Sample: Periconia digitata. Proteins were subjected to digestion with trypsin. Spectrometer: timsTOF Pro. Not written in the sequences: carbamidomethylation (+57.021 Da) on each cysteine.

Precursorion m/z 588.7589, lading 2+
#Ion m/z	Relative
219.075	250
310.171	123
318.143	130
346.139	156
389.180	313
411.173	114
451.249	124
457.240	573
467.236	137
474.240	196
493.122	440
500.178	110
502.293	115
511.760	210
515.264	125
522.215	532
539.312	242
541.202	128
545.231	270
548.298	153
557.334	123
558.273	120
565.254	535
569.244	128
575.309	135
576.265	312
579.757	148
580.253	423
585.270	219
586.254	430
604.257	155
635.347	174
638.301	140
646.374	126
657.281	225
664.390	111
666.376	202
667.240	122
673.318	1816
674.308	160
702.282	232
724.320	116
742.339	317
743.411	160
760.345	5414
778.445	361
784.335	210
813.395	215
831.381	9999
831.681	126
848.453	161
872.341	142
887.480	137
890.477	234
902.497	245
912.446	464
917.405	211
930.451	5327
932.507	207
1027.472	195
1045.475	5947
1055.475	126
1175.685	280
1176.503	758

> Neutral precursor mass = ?
From (m/z − 1.00728) × 2 we get 1175.503 Da.

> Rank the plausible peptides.
1) MDVASSEFYK, probability 99%

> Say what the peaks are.
y7 831.381, y9 1045.475, y6 760.345, y8 930.451, y5 673.318, y3 457.240, y8-H2O 912.446, p-NH3²⁺ 580.253, y6-H2O 742.339, a2 219.075, y9-H2O 1027.472, b3 346.139, p-H2O²⁺ 579.757, a3 318.143, y2 310.171

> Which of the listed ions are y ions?
y2, y3, y5, y6, y7, y8 and y9.